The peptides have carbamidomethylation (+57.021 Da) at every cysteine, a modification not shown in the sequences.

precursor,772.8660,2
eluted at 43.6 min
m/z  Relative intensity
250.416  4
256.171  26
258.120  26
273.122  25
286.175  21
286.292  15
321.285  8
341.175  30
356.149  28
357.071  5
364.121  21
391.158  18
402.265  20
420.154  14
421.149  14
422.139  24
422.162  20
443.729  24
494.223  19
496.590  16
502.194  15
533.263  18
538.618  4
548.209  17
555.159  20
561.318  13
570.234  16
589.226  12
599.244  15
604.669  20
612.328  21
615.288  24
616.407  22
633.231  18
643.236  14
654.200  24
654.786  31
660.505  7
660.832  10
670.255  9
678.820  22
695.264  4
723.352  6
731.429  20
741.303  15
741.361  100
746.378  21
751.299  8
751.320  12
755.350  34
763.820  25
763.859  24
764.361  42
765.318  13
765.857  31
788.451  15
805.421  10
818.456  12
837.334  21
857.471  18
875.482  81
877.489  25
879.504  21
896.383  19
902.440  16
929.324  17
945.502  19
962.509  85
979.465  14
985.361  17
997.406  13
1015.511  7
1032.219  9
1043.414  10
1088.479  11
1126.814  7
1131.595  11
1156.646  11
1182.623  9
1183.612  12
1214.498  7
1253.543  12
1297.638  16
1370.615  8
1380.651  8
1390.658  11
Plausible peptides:
  M[+15.9949]TNGYSGSDLTALAK, probability 0.99
Molecular formula: C64H105N17O25S; Calculated mass: 1543.7188 Da; Error: -0.9 ppm; Matched intensity: 26%; Bonds covered: 9 of 14; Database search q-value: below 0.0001; Protein match: Spastin (SPAST, A2VDN5); Order not fixed by the main ion series: M1-N3, L10-T11, L13-K15
Fragment assignments:
- 286.175: internal LTA
- 402.265: y4
- 420.154: b4
- 616.407: y6
- 670.255: b6
- 731.429: y7
- 763.859: precursor-H2O^2
- 764.361: precursor-NH3^2
- 818.456: y8
- 857.471: y9-H2O
- 875.482: y9
- 929.324: b9
- 945.502: y10-NH3
- 962.509: y10
- 1182.623: y12
- 1214.498: b12
- 1380.651: y14-NH3

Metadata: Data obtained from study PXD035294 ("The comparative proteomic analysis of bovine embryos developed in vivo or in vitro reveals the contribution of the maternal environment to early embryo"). Sample source (organism): Bos taurus. The sample: material: pool of 4 embryos; time: 4-6 cell stage. Enzyme used for proteolysis: trypsin. The measurements were made on timsTOF.